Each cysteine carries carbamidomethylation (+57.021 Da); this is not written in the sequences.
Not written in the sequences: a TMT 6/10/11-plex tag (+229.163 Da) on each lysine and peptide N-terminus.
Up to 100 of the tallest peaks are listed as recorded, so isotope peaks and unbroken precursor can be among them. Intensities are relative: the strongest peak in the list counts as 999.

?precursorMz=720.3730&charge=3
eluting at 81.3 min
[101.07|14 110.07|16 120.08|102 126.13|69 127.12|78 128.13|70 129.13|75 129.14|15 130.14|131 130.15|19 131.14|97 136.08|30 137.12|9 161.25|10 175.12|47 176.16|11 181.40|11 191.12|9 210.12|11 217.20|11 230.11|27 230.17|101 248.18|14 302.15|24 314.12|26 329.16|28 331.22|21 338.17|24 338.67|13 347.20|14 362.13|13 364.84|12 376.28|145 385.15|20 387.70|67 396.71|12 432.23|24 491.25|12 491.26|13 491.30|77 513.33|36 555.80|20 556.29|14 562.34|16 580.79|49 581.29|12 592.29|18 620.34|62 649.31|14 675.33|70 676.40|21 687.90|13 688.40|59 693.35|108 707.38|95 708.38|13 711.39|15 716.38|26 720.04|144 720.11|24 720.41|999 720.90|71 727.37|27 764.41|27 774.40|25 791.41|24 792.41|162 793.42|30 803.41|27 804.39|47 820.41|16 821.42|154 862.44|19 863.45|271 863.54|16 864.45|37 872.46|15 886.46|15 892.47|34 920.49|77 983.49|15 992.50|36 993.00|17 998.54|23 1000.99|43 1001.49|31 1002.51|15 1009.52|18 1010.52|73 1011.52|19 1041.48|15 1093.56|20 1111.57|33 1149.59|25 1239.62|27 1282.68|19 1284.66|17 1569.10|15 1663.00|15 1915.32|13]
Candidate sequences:
1. TCTTVAFTQVNSEDK (99%)
Monoisotopic mass: 2158.0982 Da; Mass error: -0.5 ppm; Intensity explained: 51%; Backbone bonds with an ion: 14 of 14; Source protein: 60S ribosomal protein L7a (RPL7A, A0ABI7VU21); Position in protein: 220-234; Protein's organism: Felis catus; Measured neutral mass: 2158.097 Da
Fragment assignments: Imm-Q = 101.07, Imm-F = 120.08, reporter = 126.13, reporter = 127.12, reporter = 128.13, reporter = 129.13, reporter = 129.14, reporter = 130.14, reporter = 130.15, reporter = 131.14, internal-TQ = 230.11, intact tag = 230.17, b1 = 331.22, y1 = 376.28, b2 = 491.25, y2 = 491.30, b3 = 592.29, y3 = 620.34, b4-18 = 675.33, b4 = 693.35, y4 = 707.38, y4 13C = 708.38, a5 = 764.41, b5-18 = 774.40, b5 = 792.41, b5 13C = 793.42, y5-18 = 803.41, y5-17 = 804.39, y5 = 821.42, b6 = 863.45, b6 13C = 864.45, y6 = 920.49, b7-18 = 992.50, b7 = 1010.52, b7 13C = 1011.52, b8-18 = 1093.56, b8 = 1111.57, y8 = 1149.59, b9 = 1239.62

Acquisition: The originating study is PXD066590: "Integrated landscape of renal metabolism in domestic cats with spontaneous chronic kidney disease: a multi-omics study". Sample source (organism): Felis catus. Conditions of this sample: material: kidney cortex. The protease here was trypsin. Instrument | Orbitrap Fusion Lumos.